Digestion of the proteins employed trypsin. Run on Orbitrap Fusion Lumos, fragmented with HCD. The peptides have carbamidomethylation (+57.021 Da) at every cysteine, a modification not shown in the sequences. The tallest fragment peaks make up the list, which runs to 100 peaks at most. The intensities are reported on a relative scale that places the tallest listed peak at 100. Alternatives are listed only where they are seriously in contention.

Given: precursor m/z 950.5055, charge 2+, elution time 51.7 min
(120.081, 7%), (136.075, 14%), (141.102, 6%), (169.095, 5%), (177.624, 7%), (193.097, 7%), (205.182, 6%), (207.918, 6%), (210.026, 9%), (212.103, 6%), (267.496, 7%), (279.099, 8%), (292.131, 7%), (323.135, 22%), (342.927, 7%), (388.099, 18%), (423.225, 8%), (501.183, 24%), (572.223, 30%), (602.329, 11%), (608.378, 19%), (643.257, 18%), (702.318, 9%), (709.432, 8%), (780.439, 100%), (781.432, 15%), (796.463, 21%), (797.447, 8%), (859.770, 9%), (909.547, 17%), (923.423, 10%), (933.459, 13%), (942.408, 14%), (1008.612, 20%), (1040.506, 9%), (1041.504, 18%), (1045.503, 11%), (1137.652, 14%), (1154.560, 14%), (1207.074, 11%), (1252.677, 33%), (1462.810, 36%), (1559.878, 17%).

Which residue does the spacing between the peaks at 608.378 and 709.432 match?
The gap amounts to 101.054; the matching residue is threonine (T) at residue mass 101.048.

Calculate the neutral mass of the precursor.
Using (m/z − 1.00728) × 2, the mass is 1898.996 Da.

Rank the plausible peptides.
  EPNPPIDEVISTPGVVAR(+10), secure, 99%

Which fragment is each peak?
internal-PN at 212.103, b3-H2O at 323.135, internal-PPID at 423.225, y6 at 608.378, y7 at 709.432, y15²⁺ at 780.439, y8 at 796.463, y9 at 909.547, y10 at 1008.612, y11 at 1137.652, y12 at 1252.677, y14 at 1462.810, y15 at 1559.878

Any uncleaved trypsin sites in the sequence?
No missed cleavages.

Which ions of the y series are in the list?
y6, y7, y8, y9, y10, y11, y12, y14 and y15.

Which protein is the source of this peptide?
Importin subunit alpha-5 (KPNA1, P52294), residues 113 to 130.